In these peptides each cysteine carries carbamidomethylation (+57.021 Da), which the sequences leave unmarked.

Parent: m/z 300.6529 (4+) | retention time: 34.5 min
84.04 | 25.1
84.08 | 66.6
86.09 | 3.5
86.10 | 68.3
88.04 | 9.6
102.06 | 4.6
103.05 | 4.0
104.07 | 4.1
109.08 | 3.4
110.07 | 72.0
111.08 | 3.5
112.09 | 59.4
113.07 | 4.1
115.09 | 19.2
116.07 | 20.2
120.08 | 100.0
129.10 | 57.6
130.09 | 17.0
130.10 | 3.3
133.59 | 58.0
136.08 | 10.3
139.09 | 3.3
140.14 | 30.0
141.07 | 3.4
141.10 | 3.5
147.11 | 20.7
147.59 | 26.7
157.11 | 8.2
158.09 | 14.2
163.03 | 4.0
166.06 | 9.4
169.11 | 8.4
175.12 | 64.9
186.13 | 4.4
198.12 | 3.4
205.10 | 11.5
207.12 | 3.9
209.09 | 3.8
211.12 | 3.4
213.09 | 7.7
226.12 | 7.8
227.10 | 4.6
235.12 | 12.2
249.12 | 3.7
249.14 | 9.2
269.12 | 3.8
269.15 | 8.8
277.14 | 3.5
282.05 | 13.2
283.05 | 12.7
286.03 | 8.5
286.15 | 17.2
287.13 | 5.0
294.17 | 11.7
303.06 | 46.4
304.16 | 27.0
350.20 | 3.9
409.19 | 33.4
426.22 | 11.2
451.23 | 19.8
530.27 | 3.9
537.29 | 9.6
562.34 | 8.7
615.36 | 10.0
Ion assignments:
- y1, 175.12
- y2, 304.16
- y3, 451.23
- y3²⁺, 226.12
- b2, 294.17
- b2²⁺, 147.59
- b3, 409.19
- b3²⁺, 205.10
- b4, 537.29
- b4²⁺, 269.15
- y1-H2O, 157.11
- y1-NH3, 158.09
- y2-H2O, 286.15
- y2-NH3, 287.13
- b2-NH3, 277.14
- E-H2O immonium, 84.04
- K-NH3 immonium, 84.08
- D immonium, 88.04
- E immonium, 102.06
- H immonium, 110.07
- R-NH3 immonium, 112.09
- F immonium, 120.08
Interpretation: RHDKPDFER (99%)
Molecular formula: C51H78N18O16; Calculated mass: 1198.5843 Da; Precursor mass error: -1.5 ppm; Bonds covered: 6 of 8; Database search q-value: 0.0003; From protein: Titin (Ttn, A2ASS6); Organism: Mus musculus; Neutral mass: 1198.582 Da

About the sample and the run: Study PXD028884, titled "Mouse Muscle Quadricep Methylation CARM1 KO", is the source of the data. Sample species: Mus musculus. The proteins had been digested by trypsin. Mass spectrometer: Q Exactive HF. Fragmentation method: HCD.